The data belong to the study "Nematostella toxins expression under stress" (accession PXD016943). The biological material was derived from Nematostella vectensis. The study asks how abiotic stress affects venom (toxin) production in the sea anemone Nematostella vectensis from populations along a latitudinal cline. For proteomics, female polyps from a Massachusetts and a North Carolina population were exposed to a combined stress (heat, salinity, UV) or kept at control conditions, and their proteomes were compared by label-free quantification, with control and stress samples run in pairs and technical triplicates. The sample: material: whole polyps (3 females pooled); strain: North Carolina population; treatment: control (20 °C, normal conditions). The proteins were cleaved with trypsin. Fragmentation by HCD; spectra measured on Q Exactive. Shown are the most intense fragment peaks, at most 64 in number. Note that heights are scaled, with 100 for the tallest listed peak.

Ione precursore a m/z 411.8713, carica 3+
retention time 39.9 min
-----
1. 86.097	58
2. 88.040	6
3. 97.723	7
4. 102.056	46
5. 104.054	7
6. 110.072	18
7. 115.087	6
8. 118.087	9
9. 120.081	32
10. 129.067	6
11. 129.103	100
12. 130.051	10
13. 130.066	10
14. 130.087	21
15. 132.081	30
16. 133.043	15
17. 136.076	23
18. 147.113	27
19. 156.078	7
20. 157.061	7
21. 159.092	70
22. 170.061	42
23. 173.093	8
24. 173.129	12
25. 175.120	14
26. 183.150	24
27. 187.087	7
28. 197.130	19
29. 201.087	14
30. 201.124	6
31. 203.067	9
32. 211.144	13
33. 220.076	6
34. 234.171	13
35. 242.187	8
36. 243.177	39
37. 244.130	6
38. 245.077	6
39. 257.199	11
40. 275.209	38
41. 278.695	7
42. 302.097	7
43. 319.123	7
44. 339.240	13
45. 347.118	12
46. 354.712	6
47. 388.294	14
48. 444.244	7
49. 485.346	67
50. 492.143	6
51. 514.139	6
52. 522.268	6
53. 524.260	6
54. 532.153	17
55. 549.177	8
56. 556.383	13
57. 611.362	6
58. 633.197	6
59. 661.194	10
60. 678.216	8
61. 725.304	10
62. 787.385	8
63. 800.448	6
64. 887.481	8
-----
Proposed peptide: WC[Carbamidomethyl]SDEAPIKK, 99%
Mods: carbamidomethylation on C2 | Elemental formula: C54H84N14O17S | Share of listed intensity explained: 57% | Bond coverage: 9 of 9 | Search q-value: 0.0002 | Protein: ADF-H domain-containing protein (NEMVEDRAFT_v1g236760, A7RYS8) | Residues: 106-115
Assignments: Imm-L/I at 86.097, Imm-D at 88.040, Imm-E at 102.056, y1-H2O at 129.103, y1-NH3 at 130.087, Imm-C(cam) at 133.043, y1 at 147.113, Imm-W at 159.092, y4++ at 243.177, y2-H2O at 257.199, y2 at 275.209, y5++ at 278.695, a2 at 319.123, int(PIK) at 339.240, b2 at 347.118, y3 at 388.294, y8++ at 444.244, y4 at 485.346, int(C[Carbamidomethyl]SDE) at 492.143, y9++ at 524.260, b4 at 549.177, y5 at 556.383, b5 at 678.216, y7 at 800.448, y8 at 887.481